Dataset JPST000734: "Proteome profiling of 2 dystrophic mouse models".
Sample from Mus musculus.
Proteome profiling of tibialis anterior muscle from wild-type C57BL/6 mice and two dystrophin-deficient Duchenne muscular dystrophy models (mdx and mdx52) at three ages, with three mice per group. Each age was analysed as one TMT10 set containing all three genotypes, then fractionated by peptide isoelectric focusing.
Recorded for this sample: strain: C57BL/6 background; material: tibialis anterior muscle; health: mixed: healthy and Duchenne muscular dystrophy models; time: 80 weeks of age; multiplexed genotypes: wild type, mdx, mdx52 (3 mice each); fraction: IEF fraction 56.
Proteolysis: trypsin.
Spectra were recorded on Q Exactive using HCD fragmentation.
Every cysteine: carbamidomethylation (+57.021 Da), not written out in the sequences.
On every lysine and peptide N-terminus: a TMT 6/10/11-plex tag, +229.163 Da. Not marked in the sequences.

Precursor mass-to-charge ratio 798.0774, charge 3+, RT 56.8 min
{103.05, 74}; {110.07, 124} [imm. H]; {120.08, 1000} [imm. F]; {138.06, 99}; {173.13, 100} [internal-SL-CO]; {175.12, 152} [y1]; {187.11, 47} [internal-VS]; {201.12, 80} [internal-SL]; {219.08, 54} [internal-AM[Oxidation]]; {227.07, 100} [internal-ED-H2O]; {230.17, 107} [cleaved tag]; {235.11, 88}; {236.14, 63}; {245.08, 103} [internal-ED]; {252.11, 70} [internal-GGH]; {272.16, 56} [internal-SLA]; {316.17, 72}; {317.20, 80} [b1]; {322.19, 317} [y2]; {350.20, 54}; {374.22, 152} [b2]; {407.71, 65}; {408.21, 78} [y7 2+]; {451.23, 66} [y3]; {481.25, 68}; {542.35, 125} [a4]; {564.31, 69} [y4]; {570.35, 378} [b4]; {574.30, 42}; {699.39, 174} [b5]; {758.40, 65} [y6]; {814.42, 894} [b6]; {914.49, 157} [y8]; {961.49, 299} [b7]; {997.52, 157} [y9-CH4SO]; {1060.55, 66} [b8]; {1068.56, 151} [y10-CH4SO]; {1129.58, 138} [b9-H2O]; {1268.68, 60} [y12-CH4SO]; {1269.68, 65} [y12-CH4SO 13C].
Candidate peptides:
- SGPVEDFVSLAM[Oxidation]VGGHLEFR, confident
Mods: oxidation on M12
Calculated monoisotopic mass: 2391.2096 Da
Intensity explained: 90%
Backbone bonds with an ion: 14 of 19
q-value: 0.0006
Species: Mus musculus
Precursor neutral mass: 2391.210 Da
Residues whose order the peaks leave open: P3-V4, S9-M12, G15-H16